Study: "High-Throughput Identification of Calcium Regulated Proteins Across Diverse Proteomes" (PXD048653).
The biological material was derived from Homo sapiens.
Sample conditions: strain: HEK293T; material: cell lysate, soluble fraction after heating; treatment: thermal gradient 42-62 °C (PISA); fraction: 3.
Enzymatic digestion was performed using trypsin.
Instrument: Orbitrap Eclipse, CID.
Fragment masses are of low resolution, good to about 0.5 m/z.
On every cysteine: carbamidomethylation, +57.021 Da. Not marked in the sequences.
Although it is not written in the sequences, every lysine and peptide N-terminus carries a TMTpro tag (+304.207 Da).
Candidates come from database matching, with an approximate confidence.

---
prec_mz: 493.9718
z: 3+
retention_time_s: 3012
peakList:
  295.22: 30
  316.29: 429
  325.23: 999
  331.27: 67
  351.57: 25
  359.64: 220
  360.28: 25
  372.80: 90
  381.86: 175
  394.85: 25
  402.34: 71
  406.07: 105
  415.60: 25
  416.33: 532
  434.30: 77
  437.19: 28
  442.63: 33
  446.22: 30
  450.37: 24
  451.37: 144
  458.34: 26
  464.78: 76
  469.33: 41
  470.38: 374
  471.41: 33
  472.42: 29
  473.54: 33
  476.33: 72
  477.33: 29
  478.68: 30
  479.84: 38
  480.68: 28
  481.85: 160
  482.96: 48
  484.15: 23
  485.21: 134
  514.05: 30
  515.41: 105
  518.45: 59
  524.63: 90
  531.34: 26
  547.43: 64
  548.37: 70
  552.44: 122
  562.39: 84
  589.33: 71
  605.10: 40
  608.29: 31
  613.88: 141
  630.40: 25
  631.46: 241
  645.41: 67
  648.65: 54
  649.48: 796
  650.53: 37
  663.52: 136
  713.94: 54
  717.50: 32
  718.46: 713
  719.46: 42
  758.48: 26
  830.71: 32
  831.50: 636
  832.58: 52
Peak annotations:
- 451.37: y1
- 552.44: y2
- 649.48: y3
- 325.23: y3²⁺
- 381.86: y4²⁺
- 481.85: y6²⁺
- 531.34: y7²⁺
- 518.45: b2
- 589.33: b3
- 718.46: b4
- 359.64: b4²⁺
- 831.50: b5
- 416.33: b5²⁺
- 515.41: b7²⁺
- 631.46: y3-H2O
- 372.80: y4-H2O²⁺
- 650.53: y3+i
- 719.46: b4+i
- 832.58: b5+i
Leading candidate: NVAELPTK
Conf.: firm
Elemental formula: C54[13C]14H116N12[15N]4O19; Theoretical neutral mass: 1478.8954 Da; Precursor error: -1.2 ppm; Organism: Homo sapiens; Order not fixed by the main ion series: none